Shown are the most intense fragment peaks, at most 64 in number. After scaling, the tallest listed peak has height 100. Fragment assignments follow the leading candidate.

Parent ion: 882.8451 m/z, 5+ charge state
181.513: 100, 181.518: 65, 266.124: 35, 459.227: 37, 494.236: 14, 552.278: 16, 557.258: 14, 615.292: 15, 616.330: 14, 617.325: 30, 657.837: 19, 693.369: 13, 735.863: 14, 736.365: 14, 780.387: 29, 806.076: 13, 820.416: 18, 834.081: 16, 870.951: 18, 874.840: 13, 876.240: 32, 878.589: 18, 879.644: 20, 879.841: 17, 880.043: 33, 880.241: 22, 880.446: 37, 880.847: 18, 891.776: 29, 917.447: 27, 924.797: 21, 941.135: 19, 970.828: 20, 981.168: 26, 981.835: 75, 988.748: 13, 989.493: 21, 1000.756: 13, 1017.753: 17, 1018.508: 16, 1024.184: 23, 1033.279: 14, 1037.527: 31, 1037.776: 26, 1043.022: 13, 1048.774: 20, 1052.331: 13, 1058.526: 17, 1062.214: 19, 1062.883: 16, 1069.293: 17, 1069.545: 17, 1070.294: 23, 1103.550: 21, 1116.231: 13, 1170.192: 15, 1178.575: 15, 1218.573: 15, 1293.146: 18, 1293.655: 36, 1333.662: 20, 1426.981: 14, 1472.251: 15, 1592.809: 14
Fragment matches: b(2) at 266.124; y(8)²⁺ at 459.227; b(4) at 494.236; y(10)²⁺ at 552.278; y(6) at 617.325; y(7) at 780.387; b(14)²⁺ at 820.416; y(8) at 917.447; y(26)³⁺ at 981.168; b(25)³⁺ at 989.493; y(10) at 1103.550; y(11) at 1218.573
Interpretation: HQLDKLFGEC[Carbamidomethyl]LQGLVQEMPRDPVQFIIDSVHYGVDQAK
How sure: 90%
Also possible: none
Mods: carbamidomethylation on C10 | Mass error: -1.0 ppm | Explained intensity: 20% | Cleavages seen: 10 of 37 | Source protein: EF-hand domain-containing protein (CHLRE_01g034550v5, A0A2K3E6Z0) | Organism: Chlamydomonas reinhardtii | Precursor neutral mass: 4409.189 Da

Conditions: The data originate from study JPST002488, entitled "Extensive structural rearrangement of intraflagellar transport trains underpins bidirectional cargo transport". This one is from Chlamydomonas reinhardtii. Sample conditions: strain: CC-4422 (dhc1b-3, mt+); genotype: dhc1b-3 temperature-sensitive dynein-2 heavy chain mutant; material: cilia; treatment: 34 °C for 10 hours, in situ DSSO cross-linking; medium: Tris-acetate-phosphate (TAP); extract: DSSO cross-linked peptides, size exclusion chromatography fraction; fraction: SEC B2. Digestion protease: trypsin. Instrument = Orbitrap Eclipse.